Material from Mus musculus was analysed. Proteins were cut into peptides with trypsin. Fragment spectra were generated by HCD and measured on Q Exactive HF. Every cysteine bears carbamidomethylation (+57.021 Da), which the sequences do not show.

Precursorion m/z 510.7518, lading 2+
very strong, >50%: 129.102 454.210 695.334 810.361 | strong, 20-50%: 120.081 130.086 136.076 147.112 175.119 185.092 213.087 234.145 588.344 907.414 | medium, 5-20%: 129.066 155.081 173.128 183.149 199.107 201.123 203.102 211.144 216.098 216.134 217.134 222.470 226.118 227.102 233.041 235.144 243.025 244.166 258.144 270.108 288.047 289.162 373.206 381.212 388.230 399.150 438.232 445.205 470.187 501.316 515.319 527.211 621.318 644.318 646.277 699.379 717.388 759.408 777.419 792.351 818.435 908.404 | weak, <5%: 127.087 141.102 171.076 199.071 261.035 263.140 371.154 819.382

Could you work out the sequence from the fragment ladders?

Precursor m/z 510.7518, charge 2+, neutral mass 1019.489 Da.

We read the y series from the C-terminus, starting from water plus a proton (19.018):
y1 147.112: +128.094 = K
y2 234.145: +87.033 = S
y3 381.212: +147.067 = F
y4 438.232: +57.020 = G
y? 695.334: +257.102 = a gap, perhaps A + W, or C(+57.02) + P, or E + Q
y? 810.361: +115.027 = D
y? 907.414: +97.053 = P
Subtract the last y ion from the whole peptide (MH+): 113.08 = L/I

Reading, N- to C-terminus: LPD{257.102}GFSK (unresolved stretches are given as masses). I and L are not distinguished.

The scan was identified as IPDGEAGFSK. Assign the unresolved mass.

- GEA: calculated 257.101, observed 257.102
Its calculated mass is 1019.492 Da, and the precursor gives 1019.489.

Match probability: 0.99
Labelled peaks: 810.361 y8+ | 454.210 y9++ | 129.102 y1-H2O+ | 695.334 y7+ | 907.414 y9+ | 213.087 int. PD | 147.112 y1+ | 130.086 y1-NH3+ | 234.145 y2+ | 185.092 int. PD-CO | 120.081 imm F | 438.232 y4+ | 399.150 int. PDGE | 270.108 int. PDG | 183.149 a2+ | 381.212 y3+ | 445.205 y9-H2O++ | 216.134 y2-H2O+ | 211.144 b2+ | 470.187 int. PDGEA | 792.351 y8-H2O+ | 527.211 int. PDGEAG | 129.066 int. AG